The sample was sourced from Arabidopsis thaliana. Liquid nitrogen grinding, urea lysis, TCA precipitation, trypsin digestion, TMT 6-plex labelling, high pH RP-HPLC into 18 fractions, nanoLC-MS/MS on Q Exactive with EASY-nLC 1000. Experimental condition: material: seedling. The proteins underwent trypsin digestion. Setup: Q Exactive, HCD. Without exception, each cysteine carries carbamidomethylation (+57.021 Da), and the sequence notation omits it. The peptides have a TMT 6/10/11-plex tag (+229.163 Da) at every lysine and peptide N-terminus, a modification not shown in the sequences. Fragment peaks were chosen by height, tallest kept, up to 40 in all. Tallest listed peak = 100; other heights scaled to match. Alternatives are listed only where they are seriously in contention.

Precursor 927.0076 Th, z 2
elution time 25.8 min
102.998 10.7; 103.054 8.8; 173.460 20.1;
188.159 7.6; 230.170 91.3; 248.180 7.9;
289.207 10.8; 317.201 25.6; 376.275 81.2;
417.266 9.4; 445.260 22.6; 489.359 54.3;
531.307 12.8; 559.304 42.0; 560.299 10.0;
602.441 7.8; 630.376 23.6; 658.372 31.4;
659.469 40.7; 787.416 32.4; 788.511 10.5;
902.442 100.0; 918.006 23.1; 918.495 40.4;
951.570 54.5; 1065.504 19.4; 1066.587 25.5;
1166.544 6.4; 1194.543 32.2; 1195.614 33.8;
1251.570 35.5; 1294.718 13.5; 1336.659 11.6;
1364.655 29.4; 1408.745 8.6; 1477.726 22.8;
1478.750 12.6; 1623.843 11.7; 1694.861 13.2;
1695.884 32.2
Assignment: SQNVEDYEGIIK
How sure: secure
Could also be: none
PTMs: only the fixed ones | Monoisotopic mass: 1851.9984 Da | Mass error: +1.2 ppm | Bonds covered: 11 of 11 | Precursor neutral mass: 1852.001 Da
Peak identities:
230.17  cleaved tag
289.21  a1
317.20  b1
376.28  y1
417.27  a2
445.26  b2
489.36  y2
531.31  a3
559.30  b3
602.44  y3
630.38  a4
658.37  b4
659.47  y4
787.42  b5
788.51  y5
902.44  b6
918.01  precursor-H2O++
918.50  precursor-NH3++
951.57  y6
1065.50  b7
1066.59  y7
1166.54  a8
1194.54  b8
1251.57  b9
1294.72  y9
1336.66  a10
1364.66  b10
1408.75  y10
1477.73  b11